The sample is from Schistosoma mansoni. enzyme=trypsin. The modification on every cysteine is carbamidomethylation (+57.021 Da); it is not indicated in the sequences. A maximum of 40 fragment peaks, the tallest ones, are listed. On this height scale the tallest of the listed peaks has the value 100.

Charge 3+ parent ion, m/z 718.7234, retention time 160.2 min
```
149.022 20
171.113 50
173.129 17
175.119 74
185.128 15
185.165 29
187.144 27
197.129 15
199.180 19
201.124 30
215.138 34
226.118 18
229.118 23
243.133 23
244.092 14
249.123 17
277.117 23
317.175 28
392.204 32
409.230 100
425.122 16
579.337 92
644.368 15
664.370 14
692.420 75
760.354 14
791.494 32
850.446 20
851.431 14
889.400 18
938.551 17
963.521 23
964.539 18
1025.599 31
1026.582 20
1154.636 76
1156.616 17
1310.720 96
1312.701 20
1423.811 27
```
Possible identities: {"AVIDSSSALGVESFVIGIPHR": "99%"}
Mods: none; Elemental formula: C96H156N26O30; Theoretical neutral mass: 2153.1481 Da; Error: +0.1 ppm; Taxon: Schistosoma mansoni
Fragment ions:
171.113 b2
175.119 y1
185.128 int(AL)
201.124 int(ID-28)
229.118 int(ID)
392.204 y3-17
409.230 y3
579.337 y5
692.420 y6
791.494 y7
938.551 y8
1025.599 y9
1154.636 y10
1310.720 y12
1423.811 y13